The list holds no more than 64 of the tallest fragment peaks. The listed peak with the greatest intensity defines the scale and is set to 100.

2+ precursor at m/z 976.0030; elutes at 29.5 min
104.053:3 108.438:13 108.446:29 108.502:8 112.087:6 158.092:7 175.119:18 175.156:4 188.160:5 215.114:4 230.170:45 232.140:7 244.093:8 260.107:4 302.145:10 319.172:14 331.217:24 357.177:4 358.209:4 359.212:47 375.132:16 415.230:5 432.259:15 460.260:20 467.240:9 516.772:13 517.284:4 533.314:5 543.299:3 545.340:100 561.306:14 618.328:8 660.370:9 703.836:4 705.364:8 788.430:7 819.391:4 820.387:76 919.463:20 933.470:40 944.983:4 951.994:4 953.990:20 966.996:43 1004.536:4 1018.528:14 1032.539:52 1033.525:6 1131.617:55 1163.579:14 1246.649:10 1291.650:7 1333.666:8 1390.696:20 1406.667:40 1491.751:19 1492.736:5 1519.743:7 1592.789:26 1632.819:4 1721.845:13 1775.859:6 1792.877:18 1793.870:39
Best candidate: [+229.1629]-ETTGSDLVMQDLLSGR (prob. 0.99)
Mods: a TMT 6/10/11-plex tag on the N-terminus
Molecular formula: C78[13C]4H140N21[15N]O30S
Calculated mass: 1949.9931 Da
Precursor mass error: -0.8 ppm
Cleavages seen: 15 of 15
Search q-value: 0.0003
Observed mass: 1949.991 Da
What each peak is: y1 (175.12), y2 (232.14), y3 (319.17), y4 (432.26), y5 (545.34), y6 (660.37), y7 (788.43), y8 (919.46), y9 (1018.53), y10 (1131.62), y11 (1246.65), y12 (1333.67), y13 (1390.70), y14 (1491.75), y15 (1592.79), b1 (359.21), b2 (460.26), b3 (561.31), b4 (618.33), b5 (705.36), b6 (820.39), b7 (933.47), b8 (1032.54), b9 (1163.58), b10 (1291.65), b11 (1406.67), b12 (1519.74), b13 (1632.82), y1-NH3 (158.09), y2-NH3 (215.11), y3-NH3 (302.15), y4-NH3 (415.23), b3-H2O (543.30), a1 (331.22), a3 (533.31), parent-H2O++ (967.00), QD internal (244.09), MQ internal (260.11), QDL internal (357.18), MQD internal (375.13), immonium M (104.05), immonium R-NH3 (112.09), intact tag (230.17)

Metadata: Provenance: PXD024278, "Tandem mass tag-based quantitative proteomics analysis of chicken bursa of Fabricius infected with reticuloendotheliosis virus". Derived from Gallus gallus. The study examines how reticuloendotheliosis virus infection changes the proteome of the chicken bursa of Fabricius over time. Uninfected control chickens were compared with chickens 7, 14, 21 and 28 days after intraperitoneal infection, three chickens per group, using TMT labelling with all groups pooled in each multiplexed set. Recorded for this sample: strain: specific-pathogen-free chicken; material: bursa of Fabricius; fraction: 8. Digestion was done with trypsin. Instrument used: Q Exactive Plus. Fragmentation used: HCD.